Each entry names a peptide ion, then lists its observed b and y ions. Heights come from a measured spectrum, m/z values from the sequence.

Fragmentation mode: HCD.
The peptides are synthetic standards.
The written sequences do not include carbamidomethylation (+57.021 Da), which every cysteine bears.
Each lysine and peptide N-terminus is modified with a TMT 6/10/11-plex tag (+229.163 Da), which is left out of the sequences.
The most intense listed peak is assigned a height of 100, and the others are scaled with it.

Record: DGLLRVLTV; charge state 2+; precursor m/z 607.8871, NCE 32
(118.086, 5) = y1
(219.134, 74) = y2
(332.218, 8) = y3
(345.197, 100) = b1
(392.748, 96) = b5++
(402.219, 10) = b2
(442.282, 27) = b6++
(498.824, 76) = b7++
(515.303, 42) = b3
(549.348, 93) = b8++
(587.388, 10) = y5
(628.387, 23) = b4
(700.472, 8) = y6
(784.488, 3) = b5
(813.556, 4) = y7
(870.577, 55) = y8
(996.640, 4) = b7

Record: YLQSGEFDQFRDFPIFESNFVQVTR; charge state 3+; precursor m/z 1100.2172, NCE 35
(175.119, 31) = y1
(276.167, 8) = y2
(393.234, 54) = b1
(506.318, 23) = b2
(634.376, 31) = b3
(721.408, 15) = b4
(778.430, 8) = b5
(858.415, 54) = b12++
(907.472, 31) = b6
(931.949, 31) = b13++
(950.505, 31) = y8
(980.476, 8) = b14++
(1037.018, 31) = b15++
(1054.541, 15) = b7
(1065.542, 100) = y17++
(1079.548, 15) = y9
(1110.552, 8) = b16++
(1169.568, 69) = b8
(1175.073, 23) = b17++
(1196.590, 15) = y19++
(1226.616, 31) = y10
(1275.611, 31) = b19++
(1289.622, 15) = y21++
(1297.626, 15) = b9
(1333.138, 23) = y22++
(1339.700, 8) = y11
(1349.145, 15) = b20++
(1397.167, 15) = y23++
(1436.753, 46) = y12
(1453.709, 23) = y24++
(1562.766, 8) = b24++
(1583.822, 23) = y13
(1698.849, 15) = y14

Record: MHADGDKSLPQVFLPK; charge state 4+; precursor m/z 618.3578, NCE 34
(237.168, 20) = y2++
(293.710, 2) = y3++
(342.670, 2) = b4++
(361.211, 2) = b1
(376.276, 14) = y1
(405.218, 3) = b7+++
(428.695, 1) = b6++
(434.229, 14) = b8+++
(471.924, 13) = b9+++
(473.328, 100) = y2
(498.270, 3) = b2
(504.274, 3) = b10+++
(546.961, 25) = b11+++
(569.307, 1) = b3
(579.983, 13) = b12+++
(586.413, 8) = y3
(607.324, 3) = b7++
(629.006, 1) = b13+++
(650.840, 7) = b8++
(684.334, 3) = b4
(707.382, 48) = b9++
(733.481, 8) = y4
(755.908, 1) = b10++
(819.937, 25) = b11++
(832.549, 2) = y5
(856.382, 1) = b6
(869.472, 16) = b12++
(943.006, 7) = b13++
(999.548, 1) = b14++

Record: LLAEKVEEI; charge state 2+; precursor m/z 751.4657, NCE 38
(343.254, 100) = b1
(456.338, 51) = b2
(507.342, 49) = b5++
(527.375, 30) = b3
(556.876, 36) = b6++
(621.397, 75) = b7++
(656.418, 30) = b4
(685.918, 66) = b8++
(846.513, 22) = y5
(975.556, 16) = y6
(1046.593, 35) = y7
(1159.677, 36) = y8